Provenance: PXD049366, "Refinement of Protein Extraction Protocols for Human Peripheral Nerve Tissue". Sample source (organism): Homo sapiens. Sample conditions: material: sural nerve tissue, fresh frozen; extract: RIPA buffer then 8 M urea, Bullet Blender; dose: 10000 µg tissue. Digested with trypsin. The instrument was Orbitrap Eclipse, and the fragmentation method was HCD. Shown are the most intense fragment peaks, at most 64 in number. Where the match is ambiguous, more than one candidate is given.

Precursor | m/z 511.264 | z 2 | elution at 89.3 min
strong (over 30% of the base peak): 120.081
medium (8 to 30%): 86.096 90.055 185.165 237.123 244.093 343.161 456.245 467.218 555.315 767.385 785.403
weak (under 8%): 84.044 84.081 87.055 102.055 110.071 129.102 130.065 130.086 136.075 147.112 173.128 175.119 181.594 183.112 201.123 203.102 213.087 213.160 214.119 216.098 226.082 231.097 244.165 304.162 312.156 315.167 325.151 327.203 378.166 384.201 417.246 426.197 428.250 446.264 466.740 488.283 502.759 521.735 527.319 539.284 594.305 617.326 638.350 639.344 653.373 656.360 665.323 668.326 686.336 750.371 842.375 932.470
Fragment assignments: 84.04 (immonium E-18), 86.10 (immonium L/I), 87.06 (immonium N), 90.06 (y1), 102.06 (immonium E), 120.08 (immonium F), 173.13 (internal VT-28), 183.11 (internal VT-18), 185.17 (a2), 201.12 (internal VT), 203.10 (internal TE-28), 213.09 (internal TE-18), 213.16 (b2), 214.12 (internal VN), 216.10 (internal NE-28), 226.08 (internal NE-18), 231.10 (internal TE), 237.12 (y2), 244.09 (internal NE), 325.15 (internal VNE-18), 327.20 (b3), 343.16 (internal VNE), 378.17 (internal TEF), 428.25 (a4), 456.25 (b4), 467.22 (y4), 527.32 (a5), 555.32 (b5), 638.35 (b6-18), 656.36 (b6), 767.39 (b7-18), 785.40 (b7), 932.47 (b8)
Proposed sequence: LVNEVTEFA 0.99
Mods: none | Theoretical neutral mass: 1020.5128 Da | Bonds covered: 7 of 8 | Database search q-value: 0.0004 | From protein: Albumin (ALB, P02768) | Organism: Homo sapiens | Residues whose order the peaks leave open: L1-V2